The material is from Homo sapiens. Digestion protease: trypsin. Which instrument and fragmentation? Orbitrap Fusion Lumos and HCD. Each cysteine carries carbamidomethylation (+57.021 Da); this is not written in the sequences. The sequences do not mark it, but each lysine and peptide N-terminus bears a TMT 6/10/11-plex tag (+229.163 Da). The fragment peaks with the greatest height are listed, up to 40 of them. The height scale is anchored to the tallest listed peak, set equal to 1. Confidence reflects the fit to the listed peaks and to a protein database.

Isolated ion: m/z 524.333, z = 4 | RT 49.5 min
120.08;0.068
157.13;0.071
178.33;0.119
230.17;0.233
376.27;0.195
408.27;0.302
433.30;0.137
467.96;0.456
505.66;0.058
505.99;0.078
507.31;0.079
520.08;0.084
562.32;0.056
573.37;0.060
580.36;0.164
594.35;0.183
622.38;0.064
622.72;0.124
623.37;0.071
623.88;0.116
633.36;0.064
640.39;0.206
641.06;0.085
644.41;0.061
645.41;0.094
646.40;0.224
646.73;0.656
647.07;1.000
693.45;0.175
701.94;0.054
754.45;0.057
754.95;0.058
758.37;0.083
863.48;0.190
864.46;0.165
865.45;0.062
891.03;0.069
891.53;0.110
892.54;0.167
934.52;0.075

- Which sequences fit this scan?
    KLDNKDLFGK (confidence 99%)

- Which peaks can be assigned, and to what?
  imm F = 120.08, tag ion = 230.17, y1 = 376.27, b3^2+ = 408.27, y2 = 433.30, b6^3+ = 467.96, b7^3+ = 505.66, b7^3+ iso1 = 505.99, parent-NH3^4+ = 520.08, y3 = 580.36, y7^2+ = 640.39, y4 = 693.45, y9^2+ = 754.45, y9^2+ iso1 = 754.95